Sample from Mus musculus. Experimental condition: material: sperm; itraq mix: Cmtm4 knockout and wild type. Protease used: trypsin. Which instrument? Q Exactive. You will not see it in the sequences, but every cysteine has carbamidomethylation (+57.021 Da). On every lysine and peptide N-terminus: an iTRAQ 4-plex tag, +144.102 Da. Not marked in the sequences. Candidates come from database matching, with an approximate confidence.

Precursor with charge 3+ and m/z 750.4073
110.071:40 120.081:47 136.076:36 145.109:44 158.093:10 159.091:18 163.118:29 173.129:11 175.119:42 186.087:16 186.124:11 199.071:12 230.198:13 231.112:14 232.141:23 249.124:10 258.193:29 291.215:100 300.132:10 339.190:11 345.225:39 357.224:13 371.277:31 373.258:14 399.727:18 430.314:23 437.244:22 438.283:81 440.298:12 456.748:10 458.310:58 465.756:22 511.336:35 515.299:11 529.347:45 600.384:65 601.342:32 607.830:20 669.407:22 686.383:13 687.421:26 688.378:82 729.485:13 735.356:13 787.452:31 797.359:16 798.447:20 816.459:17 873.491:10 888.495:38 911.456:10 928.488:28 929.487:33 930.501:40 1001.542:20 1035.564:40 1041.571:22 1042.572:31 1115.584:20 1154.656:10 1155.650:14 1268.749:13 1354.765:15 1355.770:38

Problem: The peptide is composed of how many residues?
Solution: 19 residues long.

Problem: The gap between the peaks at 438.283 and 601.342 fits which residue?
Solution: For a gap of 163.059, the match is tyrosine (Y), with residue mass 163.063.

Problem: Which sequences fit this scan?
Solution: IISAASEGGANVFTVSYFK
Estimated confidence: 0.99
Not ruled out: -

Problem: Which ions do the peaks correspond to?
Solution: 291.215: y1+, 438.283: y2+, 601.342: y3+, 688.378: y4+, 787.452: y5+, 888.495: y6+, 1035.564: y7+, 258.193: b1+, 371.277: b2+, 458.310: b3+, 529.347: b4+, 600.384: b5+, 687.421: b6+, 816.459: b7+, 930.501: b9+, 1001.542: b10+, 1115.584: b11+, 440.298: b3-H2O+, 511.336: b4-H2O+, 669.407: b6-H2O+, 798.447: b7-H2O+, 230.198: a1+, 430.314: a3+, 158.093: int. AN-CO, 186.087: int. AN, 231.112: int. FT-H2O, 249.124: int. FT, 300.132: int. GGAN, 120.081: immonium F, 136.076: immonium Y, 145.109: cleaved tag

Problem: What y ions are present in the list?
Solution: y1, y2, y3, y4, y5, y6 and y7.

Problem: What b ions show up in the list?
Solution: b1, b2, b3, b4, b5, b6, b7, b9, b10 and b11.

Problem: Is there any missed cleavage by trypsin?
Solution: None present.

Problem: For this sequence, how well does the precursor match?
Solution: The error is +0.8 ppm relative to the theoretical m/z of 750.4067.